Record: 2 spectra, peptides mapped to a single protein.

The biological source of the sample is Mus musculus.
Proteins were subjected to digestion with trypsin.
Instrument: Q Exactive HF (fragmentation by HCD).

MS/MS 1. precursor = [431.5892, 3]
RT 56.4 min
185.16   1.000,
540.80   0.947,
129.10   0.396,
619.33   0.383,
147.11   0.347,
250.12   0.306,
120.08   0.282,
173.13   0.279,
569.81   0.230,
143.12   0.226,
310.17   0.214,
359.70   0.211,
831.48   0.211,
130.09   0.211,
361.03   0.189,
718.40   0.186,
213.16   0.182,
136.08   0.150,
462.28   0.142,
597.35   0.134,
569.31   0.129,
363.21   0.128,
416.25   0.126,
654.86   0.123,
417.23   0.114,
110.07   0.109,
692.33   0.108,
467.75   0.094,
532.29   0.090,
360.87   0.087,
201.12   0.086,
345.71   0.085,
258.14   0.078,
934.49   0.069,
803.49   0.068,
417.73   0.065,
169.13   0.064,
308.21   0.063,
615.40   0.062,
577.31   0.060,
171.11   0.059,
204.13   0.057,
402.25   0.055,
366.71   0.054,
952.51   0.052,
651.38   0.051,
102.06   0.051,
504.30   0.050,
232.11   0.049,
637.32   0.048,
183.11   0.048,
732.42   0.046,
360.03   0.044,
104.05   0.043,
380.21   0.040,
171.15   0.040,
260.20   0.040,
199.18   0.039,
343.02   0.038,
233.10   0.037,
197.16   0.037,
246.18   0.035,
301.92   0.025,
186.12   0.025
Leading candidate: VLPRIHDVLCK
Assignment confidence: secure
Labelled peaks: imm H at 110.07 | y1-H2O at 129.10 | y1-NH3 at 130.09 | y1 at 147.11 | a2 at 185.16 | b2 at 213.16 | y2-H2O at 232.11 | y2-NH3 at 233.10 | y2 at 250.12 | y9 3+ at 360.87 | y3 at 363.21 | b7 2+ at 416.25 | y4 at 462.28 | int PRIH at 504.30 | y9-NH3 2+ at 532.29 | y9 2+ at 540.80 | y5 at 577.31 | y10 2+ at 597.35 | int PRIHD at 619.33 | int PRIHDV at 718.40 | a7 at 803.49 | b7 at 831.48

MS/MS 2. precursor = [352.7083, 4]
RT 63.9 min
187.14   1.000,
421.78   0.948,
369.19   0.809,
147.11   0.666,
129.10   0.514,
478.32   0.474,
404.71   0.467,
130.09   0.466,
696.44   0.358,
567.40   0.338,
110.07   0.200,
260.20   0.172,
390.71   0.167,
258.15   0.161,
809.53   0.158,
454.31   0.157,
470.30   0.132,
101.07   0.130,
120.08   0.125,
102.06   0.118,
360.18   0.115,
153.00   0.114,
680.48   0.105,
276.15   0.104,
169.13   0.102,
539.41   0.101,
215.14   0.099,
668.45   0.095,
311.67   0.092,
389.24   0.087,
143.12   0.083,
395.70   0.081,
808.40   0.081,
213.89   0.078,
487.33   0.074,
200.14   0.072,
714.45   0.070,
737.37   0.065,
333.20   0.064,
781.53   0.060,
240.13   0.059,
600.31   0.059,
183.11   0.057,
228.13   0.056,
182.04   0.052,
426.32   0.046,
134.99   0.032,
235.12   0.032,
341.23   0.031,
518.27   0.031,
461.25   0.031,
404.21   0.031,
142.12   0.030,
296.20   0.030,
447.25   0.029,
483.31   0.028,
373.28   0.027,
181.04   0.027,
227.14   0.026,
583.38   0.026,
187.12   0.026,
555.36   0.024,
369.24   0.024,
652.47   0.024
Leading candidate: HSRLQDAINILK
Assignment confidence: secure
Labelled peaks: imm Q at 101.07 | imm H at 110.07 | y1-H2O at 129.10 | y1-NH3 at 130.09 | y1 at 147.11 | y3 2+ at 187.14 | int IN-CO at 200.14 | int IN at 228.13 | y2 at 260.20 | b5 2+ at 311.67 | b6-H2O 2+ at 360.18 | b6 2+ at 369.19 | y3 at 373.28 | b7-H2O 2+ at 395.70 | b7 2+ at 404.71 | b8 2+ at 461.25 | y4-NH3 at 470.30 | y4 at 487.33 | b9 2+ at 518.27 | y5-NH3 at 583.38 | b6 at 737.37 | b7 at 808.40

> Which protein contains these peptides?
Leucine-rich PPR motif-containing protein, mitochondrial (Lrpprc, Q6PB66).

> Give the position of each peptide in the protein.
HSRLQDAINILK (760-771), VLPRIHDVLCK (853-863).

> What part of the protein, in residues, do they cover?
2% of the sequence (23 out of 1392 residues).